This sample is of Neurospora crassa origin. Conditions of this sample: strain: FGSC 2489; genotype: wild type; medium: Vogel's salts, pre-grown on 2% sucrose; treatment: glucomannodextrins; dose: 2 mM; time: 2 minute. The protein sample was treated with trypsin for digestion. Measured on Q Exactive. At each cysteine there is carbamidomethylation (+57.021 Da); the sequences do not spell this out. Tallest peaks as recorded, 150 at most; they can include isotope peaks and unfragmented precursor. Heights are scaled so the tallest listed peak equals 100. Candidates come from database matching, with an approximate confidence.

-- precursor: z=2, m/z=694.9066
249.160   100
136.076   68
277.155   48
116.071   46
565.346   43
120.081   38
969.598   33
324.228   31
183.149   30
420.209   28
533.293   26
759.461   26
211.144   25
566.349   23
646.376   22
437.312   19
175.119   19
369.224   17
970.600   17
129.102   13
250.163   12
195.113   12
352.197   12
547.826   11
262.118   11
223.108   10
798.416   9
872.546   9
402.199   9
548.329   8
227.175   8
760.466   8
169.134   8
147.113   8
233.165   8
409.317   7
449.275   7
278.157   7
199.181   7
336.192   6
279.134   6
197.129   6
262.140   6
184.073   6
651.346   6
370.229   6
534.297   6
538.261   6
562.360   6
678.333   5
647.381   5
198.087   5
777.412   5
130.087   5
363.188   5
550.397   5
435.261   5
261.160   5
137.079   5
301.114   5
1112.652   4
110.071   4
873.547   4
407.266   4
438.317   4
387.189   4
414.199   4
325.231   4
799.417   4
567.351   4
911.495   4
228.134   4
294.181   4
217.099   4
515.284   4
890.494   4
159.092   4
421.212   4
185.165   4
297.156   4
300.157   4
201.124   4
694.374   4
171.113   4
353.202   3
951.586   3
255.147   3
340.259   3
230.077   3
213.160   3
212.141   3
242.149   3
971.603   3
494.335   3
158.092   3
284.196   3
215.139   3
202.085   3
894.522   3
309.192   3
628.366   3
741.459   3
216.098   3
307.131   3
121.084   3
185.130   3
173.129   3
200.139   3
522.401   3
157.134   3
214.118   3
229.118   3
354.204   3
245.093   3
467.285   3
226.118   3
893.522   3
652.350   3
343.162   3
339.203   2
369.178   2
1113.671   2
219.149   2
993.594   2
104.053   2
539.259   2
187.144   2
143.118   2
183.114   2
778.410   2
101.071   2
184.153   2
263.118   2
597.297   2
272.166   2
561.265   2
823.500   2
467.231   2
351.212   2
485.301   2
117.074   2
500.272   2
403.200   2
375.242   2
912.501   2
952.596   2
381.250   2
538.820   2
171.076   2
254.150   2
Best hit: LYE(me)PILLLGTDK
Conf.: high, 90%
Modified residues: methylation on E3 | Elemental formula: C66H109N13O19 | Monoisotopic mass: 1387.7963 Da | Explained intensity: 56% | Bonds covered: 10 of 11 | Protein match: Small ribosomal subunit protein uS9 (rps-16, Q7SFJ9) | Precursor neutral mass: 1387.799 Da | Stretches of unproven order: L1-Y2
Peak annotations:
ion	m/z
y1-H2O	129.102
y1-NH3	130.087
Y immonium	136.076
Y immonium isotope	137.079
int(LG-CO)	143.118
y1	147.113
int(LG)	171.113
int(PI-CO)	183.149
int(PI-CO) isotope	184.153
int(IL-CO)	199.181
int(PI)	211.144
int(IL)	227.175
a2	249.160
a2 isotope	250.163
y2	262.140
b2	277.155
b2 isotope	278.157
int(YE(me)-CO)	279.134
int(LLG)	284.196
int(YE(me))	307.131
int(PIL)	324.228
int(PIL) isotope	325.231
int(E(me)PI-H2O)	336.192
int(ILL)	340.259
int(E(me)PI)	354.204
y3	363.188
int(LGTD)	387.189
b3-H2O	402.199
b3-H2O isotope	403.200
b3	420.209
b3 isotope	421.212
int(PILL)	437.312
int(PILL) isotope	438.317
int(E(me)PIL)	467.285
y9 2+	485.301
y5-H2O	515.284
y5	533.293
y5 isotope	534.297
y10-H2O 2+	547.826
y10-H2O 2+ isotope	548.329
int(PILLL)	550.397
y6-H2O	628.366
y6	646.376
y6 isotope	647.381
y7	759.461
y7 isotope	760.466
y8	872.546
y8 isotope	873.547
b8-H2O	951.586
b8-H2O isotope	952.596
b8	969.598
b8 isotope	970.600
b8 2nd isotope	971.603
y10	1112.652